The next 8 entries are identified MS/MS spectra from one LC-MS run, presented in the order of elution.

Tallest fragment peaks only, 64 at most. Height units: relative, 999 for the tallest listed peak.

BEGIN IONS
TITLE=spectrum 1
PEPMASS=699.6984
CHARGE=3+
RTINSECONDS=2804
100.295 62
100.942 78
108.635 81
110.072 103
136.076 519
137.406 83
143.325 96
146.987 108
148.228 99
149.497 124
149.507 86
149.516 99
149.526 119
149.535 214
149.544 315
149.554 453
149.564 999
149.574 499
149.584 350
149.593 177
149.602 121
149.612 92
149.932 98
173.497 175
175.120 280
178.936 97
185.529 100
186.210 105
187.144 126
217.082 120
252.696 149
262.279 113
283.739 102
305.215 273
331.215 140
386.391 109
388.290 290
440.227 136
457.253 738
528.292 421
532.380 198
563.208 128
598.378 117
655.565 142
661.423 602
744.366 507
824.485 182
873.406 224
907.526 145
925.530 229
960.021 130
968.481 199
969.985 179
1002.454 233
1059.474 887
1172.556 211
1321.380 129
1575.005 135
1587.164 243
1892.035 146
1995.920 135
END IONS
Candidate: K[+304.2071]VEYTLGEESEAPGQR (0.95)
What each peak is:
175.120	y1 +R
457.253	y4 +PGQ
528.292	y5 +A
744.366	y7 +SE
873.406	y8 +E
1002.454	y9 +E
1059.474	y10 +G
1172.556	y11 +L
532.380	b2 +K[+304.2071]V
661.423	b3 +E
331.215	b3^2+
824.485	b4 +Y
925.530	b5 +T
440.227	y4-NH3
907.526	b5-H2O
217.082	internal-ES
136.076	immonium Y
305.215	whole tag

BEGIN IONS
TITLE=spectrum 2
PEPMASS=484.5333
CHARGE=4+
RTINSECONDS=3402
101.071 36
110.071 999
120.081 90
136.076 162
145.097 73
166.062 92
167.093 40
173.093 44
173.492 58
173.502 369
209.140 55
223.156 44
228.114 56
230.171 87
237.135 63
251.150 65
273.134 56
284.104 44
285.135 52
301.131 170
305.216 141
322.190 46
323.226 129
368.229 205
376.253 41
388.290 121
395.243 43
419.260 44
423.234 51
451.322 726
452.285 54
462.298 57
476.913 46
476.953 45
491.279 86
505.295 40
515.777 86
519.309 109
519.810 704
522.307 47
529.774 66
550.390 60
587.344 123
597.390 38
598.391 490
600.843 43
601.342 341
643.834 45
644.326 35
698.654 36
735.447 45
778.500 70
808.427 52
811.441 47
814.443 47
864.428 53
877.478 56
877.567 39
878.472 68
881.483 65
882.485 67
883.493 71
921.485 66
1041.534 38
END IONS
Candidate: TALHVAAAEGHVEVVK[+304.2071] (0.90)
What each peak is:
451.322	y1 +K[+304.2071]
550.390	y2 +V
778.500	y4 +EV
877.567	y5 +V
600.843	y8^2+ +EGH
173.093	b2 +TA
423.234	b4 +LH
522.307	b5 +V
921.485	b10
529.774	b11^2+ +H
643.834	b13^2+ +VE
145.097	a2
395.243	a4
322.190	internal-ALH
110.071	immonium H
305.216	whole tag

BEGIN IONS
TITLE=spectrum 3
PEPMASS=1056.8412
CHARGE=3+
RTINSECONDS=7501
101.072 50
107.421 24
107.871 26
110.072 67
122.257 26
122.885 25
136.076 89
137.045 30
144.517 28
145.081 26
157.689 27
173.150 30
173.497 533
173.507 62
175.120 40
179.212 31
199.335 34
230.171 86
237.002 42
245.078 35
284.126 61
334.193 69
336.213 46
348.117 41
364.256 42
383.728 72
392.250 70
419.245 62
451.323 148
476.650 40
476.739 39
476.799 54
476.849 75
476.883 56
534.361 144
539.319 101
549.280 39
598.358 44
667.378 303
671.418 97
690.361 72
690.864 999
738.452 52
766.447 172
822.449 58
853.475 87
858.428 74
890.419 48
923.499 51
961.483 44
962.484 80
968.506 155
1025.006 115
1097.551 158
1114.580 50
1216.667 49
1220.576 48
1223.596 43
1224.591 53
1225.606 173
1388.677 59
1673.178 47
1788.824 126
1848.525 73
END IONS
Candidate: [+304.2071]-SFQVSDEQYPDATDEDLTSHM[+15.9949]K[+304.2071] as its M+1 isotope (0.99)
What each peak is:
451.323	y1 +K[+304.2071]
598.358	y2 +M[+15.9949]
822.449	y4 +SH
923.499	y5 +T
392.250	b1 +[+304.2071]-S
539.319	b2 +F
667.378	b3 +Q
766.447	b4 +V
853.475	b5 +S
968.506	b6 +D
1097.551	b7 +E
1225.606	b8 +Q
1388.677	b9 +Y
534.361	y2-CH4SO
671.418	y3-CH4SO
364.256	a1
738.452	a4
284.126	internal-PDA
101.072	immonium Q
110.072	immonium H
136.076	immonium Y

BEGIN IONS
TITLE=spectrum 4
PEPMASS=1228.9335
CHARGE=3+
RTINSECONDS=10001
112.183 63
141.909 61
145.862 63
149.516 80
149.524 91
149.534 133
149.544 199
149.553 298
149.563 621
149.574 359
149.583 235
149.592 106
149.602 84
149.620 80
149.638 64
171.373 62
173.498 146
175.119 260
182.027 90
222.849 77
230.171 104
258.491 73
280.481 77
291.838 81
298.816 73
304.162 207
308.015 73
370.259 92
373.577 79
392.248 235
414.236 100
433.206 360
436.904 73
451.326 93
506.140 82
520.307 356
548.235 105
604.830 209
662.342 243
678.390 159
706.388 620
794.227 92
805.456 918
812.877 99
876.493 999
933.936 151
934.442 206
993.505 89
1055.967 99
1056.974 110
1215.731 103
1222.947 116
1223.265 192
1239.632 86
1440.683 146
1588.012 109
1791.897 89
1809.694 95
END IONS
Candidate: [+304.2071]-SQWVAPSSVVLDDEGQNEDDVEK[+304.2071]DEER as its M+1 isotope (0.98)
What each peak is:
175.119	y1 +R
304.162	y2 +E
433.206	y3 +E
548.235	y4 +D
604.830	y7^2+ +VEK[+304.2071]
662.342	y8^2+ +D
933.936	y13^2+
1055.967	y15^2+ +DE
392.248	b1 +[+304.2071]-S
520.307	b2 +Q
706.388	b3 +W
805.456	b4 +V
876.493	b5 +A
678.390	a3
934.442	y13^2+ isotope

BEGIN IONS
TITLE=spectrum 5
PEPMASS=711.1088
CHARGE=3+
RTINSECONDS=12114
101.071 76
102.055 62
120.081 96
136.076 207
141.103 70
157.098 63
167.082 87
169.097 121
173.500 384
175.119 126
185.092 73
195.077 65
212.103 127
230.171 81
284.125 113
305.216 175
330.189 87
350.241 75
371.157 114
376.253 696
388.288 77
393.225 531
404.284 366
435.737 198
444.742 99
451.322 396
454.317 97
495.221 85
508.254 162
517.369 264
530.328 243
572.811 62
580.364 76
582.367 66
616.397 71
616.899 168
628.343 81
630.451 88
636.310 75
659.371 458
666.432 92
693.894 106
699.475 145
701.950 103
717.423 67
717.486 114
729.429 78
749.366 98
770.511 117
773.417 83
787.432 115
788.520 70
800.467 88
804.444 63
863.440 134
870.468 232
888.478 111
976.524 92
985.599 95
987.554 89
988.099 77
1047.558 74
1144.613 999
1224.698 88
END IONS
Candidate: [+304.2071]-GLK[+304.2071]PLDVAFMK[+304.2071] (0.85) or another sequence or form (0.15)
What each peak is:
451.322	y1 +K[+304.2071]
582.367	y2 +M
729.429	y3 +F
800.467	y4 +A
1224.698	y8
454.317	b3^2+ +[+304.2071]-GLK[+304.2071]
616.899	b6^2+ +PLD
666.432	b7^2+ +V
701.950	b8^2+ +A
120.081	immonium F
305.216	whole tag

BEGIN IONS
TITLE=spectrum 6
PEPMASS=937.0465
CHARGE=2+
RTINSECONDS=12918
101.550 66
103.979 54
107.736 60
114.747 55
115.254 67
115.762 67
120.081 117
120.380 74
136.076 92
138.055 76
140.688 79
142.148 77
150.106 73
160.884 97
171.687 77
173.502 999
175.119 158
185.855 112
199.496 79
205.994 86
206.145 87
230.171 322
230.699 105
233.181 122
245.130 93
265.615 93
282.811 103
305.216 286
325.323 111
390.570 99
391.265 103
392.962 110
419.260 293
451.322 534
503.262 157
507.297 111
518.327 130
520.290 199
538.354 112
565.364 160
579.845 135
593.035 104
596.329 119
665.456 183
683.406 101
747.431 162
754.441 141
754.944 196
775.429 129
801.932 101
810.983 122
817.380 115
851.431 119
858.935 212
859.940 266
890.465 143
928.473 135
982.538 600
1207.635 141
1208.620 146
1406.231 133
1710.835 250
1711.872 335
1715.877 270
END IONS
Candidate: [+304.2071]-NVTQTLMDTLK[+304.2071] as its M+1 isotope (0.99)
What each peak is:
451.322	y1 +K[+304.2071]
665.456	y3 +TL
419.260	b1 +[+304.2071]-N
518.327	b2 +V
747.431	b4 +TQ
1207.635	b8
391.265	a1
305.216	whole tag

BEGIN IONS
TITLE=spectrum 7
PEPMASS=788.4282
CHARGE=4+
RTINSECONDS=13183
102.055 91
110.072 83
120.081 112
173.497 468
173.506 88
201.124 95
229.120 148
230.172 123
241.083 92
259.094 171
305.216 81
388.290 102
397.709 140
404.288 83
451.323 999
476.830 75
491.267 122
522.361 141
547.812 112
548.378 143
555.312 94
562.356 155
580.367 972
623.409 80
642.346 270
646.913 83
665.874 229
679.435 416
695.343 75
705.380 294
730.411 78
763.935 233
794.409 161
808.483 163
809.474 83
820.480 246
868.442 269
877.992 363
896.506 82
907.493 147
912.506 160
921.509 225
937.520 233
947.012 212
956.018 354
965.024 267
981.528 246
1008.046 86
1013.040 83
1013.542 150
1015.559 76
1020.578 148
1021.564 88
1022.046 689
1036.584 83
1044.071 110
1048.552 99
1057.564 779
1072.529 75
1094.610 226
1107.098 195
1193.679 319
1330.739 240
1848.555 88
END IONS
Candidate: [+304.2071]-SYSPELIVHPVLDSSNAVEEVEK[+304.2071] as its M+1 isotope (0.99)
What each peak is:
451.323	y1 +K[+304.2071]
580.367	y2 +E
679.435	y3 +V
808.483	y4 +E
937.520	y5 +E
1036.584	y6 +V
555.312	b2 +[+304.2071]-SY
642.346	b3 +S
868.442	b5 +PE
981.528	b6 +L
1094.610	b7 +I
1193.679	b8 +V
1330.739	b9 +H
665.874	b9^2+
763.935	b11^2+ +PV
820.480	b12^2+ +L
877.992	b13^2+ +D
921.509	b14^2+ +S
965.024	b15^2+ +S
1022.046	b16^2+ +N
1057.564	b17^2+ +A
1107.098	b18^2+ +V
562.356	y2-H2O
912.506	b14-H2O^2+
956.018	b15-H2O^2+
1013.040	b16-H2O^2+
1048.552	b17-H2O^2+
201.124	internal-LD-CO
229.120	internal-LD
241.083	internal-EE-H2O
259.094	internal-EE
102.055	immonium E
110.072	immonium H
305.216	whole tag
1013.542	b16-H2O^2+ isotope

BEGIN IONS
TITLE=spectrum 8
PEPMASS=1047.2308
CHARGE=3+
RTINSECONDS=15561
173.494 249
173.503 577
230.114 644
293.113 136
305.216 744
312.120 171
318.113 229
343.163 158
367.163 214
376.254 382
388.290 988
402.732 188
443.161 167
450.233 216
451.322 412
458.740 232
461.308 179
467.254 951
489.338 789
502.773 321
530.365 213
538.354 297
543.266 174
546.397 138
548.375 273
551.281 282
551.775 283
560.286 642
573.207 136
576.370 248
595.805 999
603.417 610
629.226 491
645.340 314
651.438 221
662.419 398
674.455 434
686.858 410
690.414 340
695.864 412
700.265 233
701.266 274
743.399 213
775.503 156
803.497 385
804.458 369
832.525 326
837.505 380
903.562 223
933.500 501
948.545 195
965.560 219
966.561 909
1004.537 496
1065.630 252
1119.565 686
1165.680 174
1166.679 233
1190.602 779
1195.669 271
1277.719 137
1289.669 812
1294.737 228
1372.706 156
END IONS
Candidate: [+304.2071]-AISNNEADAVTLDGGLVYEAGLK[+304.2071]PN (0.99)
What each peak is:
230.114	y2 +PN
662.419	y3 +K[+304.2071]
775.503	y4 +L
832.525	y5 +G
903.562	y6 +A
1195.669	y8 +YE
1294.737	y9 +V
376.254	b1 +[+304.2071]-A
489.338	b2 +I
576.370	b3 +S
690.414	b4 +N
804.458	b5 +N
933.500	b6 +E
1004.537	b7 +A
1119.565	b8 +D
1190.602	b9 +A
1289.669	b10 +V
1277.719	y9-NH3
1372.706	b11-H2O
548.375	a3
343.163	internal-LDGG
603.417	internal-GLK[+304.2071]
674.455	internal-AGLK[+304.2071]
305.216	whole tag

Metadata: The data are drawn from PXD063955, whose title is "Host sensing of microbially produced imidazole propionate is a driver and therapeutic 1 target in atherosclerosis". Sample source (organism): Mus musculus. The digestion used trypsin. The measurements used Orbitrap Fusion as the mass spectrometer and HCD for fragmentation.